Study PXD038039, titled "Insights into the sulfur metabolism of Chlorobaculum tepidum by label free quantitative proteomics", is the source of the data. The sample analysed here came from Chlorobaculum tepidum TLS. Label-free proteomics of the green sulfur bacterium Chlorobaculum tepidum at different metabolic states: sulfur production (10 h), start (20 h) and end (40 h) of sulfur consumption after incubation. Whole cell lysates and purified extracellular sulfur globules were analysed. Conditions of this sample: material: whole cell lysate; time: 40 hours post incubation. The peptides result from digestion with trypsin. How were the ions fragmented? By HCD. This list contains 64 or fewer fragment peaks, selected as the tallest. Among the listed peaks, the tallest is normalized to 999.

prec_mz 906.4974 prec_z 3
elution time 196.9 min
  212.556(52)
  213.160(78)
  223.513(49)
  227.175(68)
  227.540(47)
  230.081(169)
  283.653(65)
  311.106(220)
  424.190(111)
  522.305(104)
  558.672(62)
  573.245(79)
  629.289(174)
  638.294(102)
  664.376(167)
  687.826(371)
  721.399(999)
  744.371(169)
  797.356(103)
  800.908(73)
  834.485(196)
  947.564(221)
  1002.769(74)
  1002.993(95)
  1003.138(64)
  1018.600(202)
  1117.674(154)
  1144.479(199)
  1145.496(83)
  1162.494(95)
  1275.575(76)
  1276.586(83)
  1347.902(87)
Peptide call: YM[+15.9949]LPFEMFSIVLLVALLGAAYLAR
Confidence: secure
Molecular formula: C131H205N27O31S2
Share of listed intensity explained: 63%
Bonds covered: 12 of 23
Source protein: NADH-quinone oxidoreductase subunit J (ndhG, Q8KEB7)
Protein's organism: Chlorobaculum tepidum
Order not shown by the fragments: Y1-M2, P4-E6, M7-S9, V11-L13, Y21-R24
Marked peaks: 213.160 (internal IV); 227.175 (internal LL); 311.106 (b2); 424.190 (b3); 522.305 (y4); 664.376 (y6); 721.399 (y7); 797.356 (b6); 834.485 (y8); 947.564 (y9); 1018.600 (y10); 1117.674 (y11); 1144.479 (b9-18); 1162.494 (b9); 1275.575 (b10); 1276.586 (b10 13C)